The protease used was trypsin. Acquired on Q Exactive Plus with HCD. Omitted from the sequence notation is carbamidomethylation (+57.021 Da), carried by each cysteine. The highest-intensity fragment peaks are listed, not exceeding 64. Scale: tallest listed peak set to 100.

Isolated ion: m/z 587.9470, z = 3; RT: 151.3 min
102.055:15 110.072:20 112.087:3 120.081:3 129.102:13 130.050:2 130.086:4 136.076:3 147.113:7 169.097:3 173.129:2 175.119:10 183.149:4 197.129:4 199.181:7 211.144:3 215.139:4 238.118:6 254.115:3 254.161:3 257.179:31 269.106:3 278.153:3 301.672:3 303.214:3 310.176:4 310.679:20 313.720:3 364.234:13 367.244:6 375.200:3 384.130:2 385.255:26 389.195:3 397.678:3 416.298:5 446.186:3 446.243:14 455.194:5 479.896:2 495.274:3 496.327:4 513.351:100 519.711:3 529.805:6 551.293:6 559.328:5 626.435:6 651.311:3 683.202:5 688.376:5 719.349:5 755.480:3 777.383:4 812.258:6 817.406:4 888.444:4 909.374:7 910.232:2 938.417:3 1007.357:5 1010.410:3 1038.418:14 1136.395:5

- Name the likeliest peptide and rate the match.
  LLHMDS(+79.97)DDEIPIRK
Conf.: confident, 99%

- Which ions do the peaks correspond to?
  102.055 imm. E, 110.072 imm. H, 112.087 imm. R-NH3, 129.102 y1-H2O+, 130.086 y1-NH3+, 147.113 y1+, 183.149 internal IP-CO, 199.181 a2+, 211.144 internal IP, 257.179 y4++, 269.106 internal HM, 303.214 y2+, 313.720 y5++, 364.234 b3+, 367.244 internal PIR, 397.678 b7-H3PO4++, 416.298 y3+, 455.194 b8-H3PO4++, 495.274 b4+, 496.327 y4-NH3+, 513.351 y4+, 519.711 b9-H3PO4++, 626.435 y5+, 719.349 y12-H3PO4++, 755.480 y6+, 909.374 b8-H3PO4+, 1007.357 b8+, 1038.418 b9-H3PO4+, 1136.395 b9+

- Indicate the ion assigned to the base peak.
  It is y4+ at m/z 513.351: the last 4 residues (PIRK), charge 1+.

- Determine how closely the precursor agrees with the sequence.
  The m/z calculates to 587.9462, so the error is +1.3 ppm.